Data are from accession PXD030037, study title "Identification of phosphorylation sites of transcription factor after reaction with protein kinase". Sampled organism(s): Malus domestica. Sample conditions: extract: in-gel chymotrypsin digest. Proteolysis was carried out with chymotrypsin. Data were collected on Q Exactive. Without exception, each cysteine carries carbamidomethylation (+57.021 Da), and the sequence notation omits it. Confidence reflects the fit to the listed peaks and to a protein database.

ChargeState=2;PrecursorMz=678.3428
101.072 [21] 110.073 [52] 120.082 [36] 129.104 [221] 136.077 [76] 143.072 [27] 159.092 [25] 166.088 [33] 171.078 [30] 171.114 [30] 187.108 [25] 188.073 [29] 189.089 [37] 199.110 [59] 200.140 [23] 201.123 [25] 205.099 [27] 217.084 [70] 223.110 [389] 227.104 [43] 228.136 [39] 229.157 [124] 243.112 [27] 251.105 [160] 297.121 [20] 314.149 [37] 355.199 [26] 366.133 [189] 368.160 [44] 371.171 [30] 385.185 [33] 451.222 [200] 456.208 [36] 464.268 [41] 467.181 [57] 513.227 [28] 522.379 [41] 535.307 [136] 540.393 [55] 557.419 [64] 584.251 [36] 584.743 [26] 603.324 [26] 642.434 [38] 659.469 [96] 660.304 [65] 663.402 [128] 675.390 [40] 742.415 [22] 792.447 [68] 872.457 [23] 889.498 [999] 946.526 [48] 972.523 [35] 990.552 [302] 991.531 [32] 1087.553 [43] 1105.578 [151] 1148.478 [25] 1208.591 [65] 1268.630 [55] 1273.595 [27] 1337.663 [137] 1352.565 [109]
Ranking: {"SYDTPEKAARAF": "99%"}
Molecular formula: C60H90N16O20 | Intensity explained: 60% | Cleavages seen: 9 of 11 | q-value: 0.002 | Cleavage: one end was not made by the enzyme
Fragment ions:
| m/z | ion |
|---|---|
| 889.498 | y8 |
| 223.110 | a2 |
| 990.552 | y9 |
| 366.133 | b3 |
| 251.105 | b2 |
| 1105.578 | y10 |
| 535.307 | y5 |
| 663.402 | y6 |
| 136.077 | imm(Y) |
| 217.084 | int. DT |
| 792.447 | y7 |
| 199.110 | int. TP |
| 467.181 | b4 |
| 1268.630 | y11 |
| 227.104 | int. PE |
| 1087.553 | y10-H2O |
| 464.268 | y4 |
| 189.089 | int. DT-CO |
| 120.082 | imm(F) |
| 166.088 | y1 |
| 171.114 | int. TP-CO |
| 355.199 | int. PEK |
| 200.140 | int. KA |